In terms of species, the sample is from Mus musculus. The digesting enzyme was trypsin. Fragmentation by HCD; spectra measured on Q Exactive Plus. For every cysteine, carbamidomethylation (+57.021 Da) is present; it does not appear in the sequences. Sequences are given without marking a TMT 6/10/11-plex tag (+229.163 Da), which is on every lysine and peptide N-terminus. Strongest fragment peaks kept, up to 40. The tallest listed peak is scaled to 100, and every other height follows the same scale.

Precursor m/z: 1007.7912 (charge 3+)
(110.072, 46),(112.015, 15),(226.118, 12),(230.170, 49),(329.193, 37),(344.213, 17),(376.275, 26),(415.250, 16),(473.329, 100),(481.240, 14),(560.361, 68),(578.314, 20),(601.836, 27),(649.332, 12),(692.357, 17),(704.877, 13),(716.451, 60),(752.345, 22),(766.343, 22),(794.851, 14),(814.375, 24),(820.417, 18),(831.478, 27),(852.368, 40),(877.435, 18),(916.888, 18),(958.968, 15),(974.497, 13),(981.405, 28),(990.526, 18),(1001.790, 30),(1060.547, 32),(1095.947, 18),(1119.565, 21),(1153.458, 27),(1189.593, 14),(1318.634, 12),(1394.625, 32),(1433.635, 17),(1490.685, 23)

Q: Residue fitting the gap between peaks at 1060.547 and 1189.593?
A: Gap: 129.046 | Match: glutamate (E) | Residue mass: 129.043

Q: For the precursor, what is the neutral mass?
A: Evaluating 3 × (m/z − 1.00728) gives 3020.352 Da.

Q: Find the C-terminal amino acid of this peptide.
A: K = lysine.

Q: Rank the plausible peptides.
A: NAYNQGLECDHGDEEGGDDGVSPK
Certainty: very high, 99%

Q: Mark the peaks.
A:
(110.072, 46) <imm(H)>,(112.015, 15) <?>,(226.118, 12) <?>,(230.170, 49) <intact tag>,(329.193, 37) <?>,(344.213, 17) <b1>,(376.275, 26) <y1>,(415.250, 16) <b2>,(473.329, 100) <y2>,(481.240, 14) <?>,(560.361, 68) <y3>,(578.314, 20) <b3>,(601.836, 27) <?>,(649.332, 12) <?>,(692.357, 17) <b4>,(704.877, 13) <?>,(716.451, 60) <y5>,(752.345, 22) <?>,(766.343, 22) <b11^2+>,(794.851, 14) <b12^2+>,(814.375, 24) <y14^2+>,(820.417, 18) <b5>,(831.478, 27) <y6>,(852.368, 40) <b13^2+>,(877.435, 18) <b6>,(916.888, 18) <b14^2+>,(958.968, 15) <?>,(974.497, 13) <?>,(981.405, 28) <b15^2+>,(990.526, 18) <b7>,(1001.790, 30) <p-18^3+>,(1060.547, 32) <y9>,(1095.947, 18) <b18^2+>,(1119.565, 21) <b8>,(1153.458, 27) <b19^2+>,(1189.593, 14) <y10>,(1318.634, 12) <y11>,(1394.625, 32) <b10>,(1433.635, 17) <?>,(1490.685, 23) <y13>

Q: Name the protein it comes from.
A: Inositol 1,4,5-trisphosphate-gated calcium channel ITPR2 (Itpr2, Q9Z329), residues 2079 to 2102.

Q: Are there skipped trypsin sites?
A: The peptide contains none.